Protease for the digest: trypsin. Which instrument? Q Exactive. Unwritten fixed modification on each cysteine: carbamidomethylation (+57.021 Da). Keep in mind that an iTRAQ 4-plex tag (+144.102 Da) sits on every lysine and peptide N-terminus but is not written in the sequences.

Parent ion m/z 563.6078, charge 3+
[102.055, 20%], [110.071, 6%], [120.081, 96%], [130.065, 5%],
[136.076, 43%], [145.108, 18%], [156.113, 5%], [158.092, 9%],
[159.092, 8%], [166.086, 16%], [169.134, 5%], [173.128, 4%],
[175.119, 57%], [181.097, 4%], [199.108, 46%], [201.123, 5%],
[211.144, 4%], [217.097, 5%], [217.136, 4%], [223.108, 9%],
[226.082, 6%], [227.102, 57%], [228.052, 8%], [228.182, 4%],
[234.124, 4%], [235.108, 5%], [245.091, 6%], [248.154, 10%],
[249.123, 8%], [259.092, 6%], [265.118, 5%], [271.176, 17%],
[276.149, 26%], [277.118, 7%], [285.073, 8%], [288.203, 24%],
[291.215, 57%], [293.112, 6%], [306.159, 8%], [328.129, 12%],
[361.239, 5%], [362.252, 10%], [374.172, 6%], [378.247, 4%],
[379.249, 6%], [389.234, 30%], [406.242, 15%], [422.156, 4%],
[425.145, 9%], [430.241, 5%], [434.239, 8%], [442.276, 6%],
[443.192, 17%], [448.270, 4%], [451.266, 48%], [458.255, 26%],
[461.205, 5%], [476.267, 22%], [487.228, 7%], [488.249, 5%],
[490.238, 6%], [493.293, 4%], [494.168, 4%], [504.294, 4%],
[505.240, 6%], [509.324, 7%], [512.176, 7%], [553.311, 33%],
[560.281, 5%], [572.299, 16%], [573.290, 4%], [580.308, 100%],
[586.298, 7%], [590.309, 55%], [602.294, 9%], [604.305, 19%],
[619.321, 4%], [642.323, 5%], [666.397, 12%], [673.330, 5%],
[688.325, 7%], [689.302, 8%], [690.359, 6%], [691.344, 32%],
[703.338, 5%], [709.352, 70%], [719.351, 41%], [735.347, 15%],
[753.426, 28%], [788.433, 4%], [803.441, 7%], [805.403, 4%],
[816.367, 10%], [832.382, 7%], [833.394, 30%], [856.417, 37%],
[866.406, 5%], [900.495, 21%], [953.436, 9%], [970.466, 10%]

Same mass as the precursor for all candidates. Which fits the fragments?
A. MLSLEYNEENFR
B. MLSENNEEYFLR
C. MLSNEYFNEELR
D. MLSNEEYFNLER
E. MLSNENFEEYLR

It's E: MLSNENFEEYLR. In terms of matched b and y ions, the counts are 4 for A, 9 for B, 8 for C, 7 for D and 13 for E.

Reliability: 0.99
Marked peaks: y1 = 175.119 | y2 = 288.203 | y3 = 451.266 | y4 = 580.308 | y5 = 709.352 | y6 = 856.417 | y7 = 970.466 | b1 = 276.149 | b2 = 389.234 | b3 = 476.267 | b4 = 590.309 | b5 = 719.351 | b6 = 833.394 | y1-NH3 = 158.092 | y2-NH3 = 271.176 | y3-NH3 = 434.239 | y5-H2O = 691.344 | y7-NH3 = 953.436 | b3-H2O = 458.255 | b4-H2O = 572.299 | b6-NH3 = 816.367 | a1 = 248.154 | a2 = 361.239 | a3 = 448.270 | a6 = 805.403 | LS-CO internal = 173.128 | LS internal = 201.123 | FE-CO internal = 249.123 | EE internal = 259.092 | EY-CO internal = 265.118 | FE internal = 277.118 | EY internal = 293.112 | EEY internal = 422.156 | imm. E = 102.055 | imm. F = 120.081 | imm. Y = 136.076 | tag ion = 145.108